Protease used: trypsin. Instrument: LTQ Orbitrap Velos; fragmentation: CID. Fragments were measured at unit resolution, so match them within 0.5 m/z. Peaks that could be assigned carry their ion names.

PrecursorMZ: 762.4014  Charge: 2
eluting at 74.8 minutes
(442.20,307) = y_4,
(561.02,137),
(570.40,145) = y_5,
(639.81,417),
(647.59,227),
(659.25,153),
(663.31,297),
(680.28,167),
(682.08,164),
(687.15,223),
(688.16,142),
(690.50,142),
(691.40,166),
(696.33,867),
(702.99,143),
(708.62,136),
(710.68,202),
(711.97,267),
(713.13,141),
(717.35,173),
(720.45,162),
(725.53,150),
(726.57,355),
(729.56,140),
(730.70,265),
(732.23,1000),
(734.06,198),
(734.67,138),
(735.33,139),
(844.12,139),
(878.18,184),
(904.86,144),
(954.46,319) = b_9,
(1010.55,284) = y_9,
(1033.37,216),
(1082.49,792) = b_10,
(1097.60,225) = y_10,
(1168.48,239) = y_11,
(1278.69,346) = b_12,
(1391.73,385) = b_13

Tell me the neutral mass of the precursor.
The neutral mass is 1522.788 Da, from (m/z − 1.00728) × 2.

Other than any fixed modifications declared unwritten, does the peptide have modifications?
None to report.

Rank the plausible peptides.
  EILASPDEVQPVIN, probability 99%

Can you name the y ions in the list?
y4, y5, y9, y10 and y11.

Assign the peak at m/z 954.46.
Assignment for m/z 954.46: b_9, i.e. the first 9 residues (EILASPDEV), charge 1+.

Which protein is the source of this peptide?
Protein p97 cilium adhesin (P97, Q601L9, Mesomycoplasma hyopneumoniae), residues 295 to 308.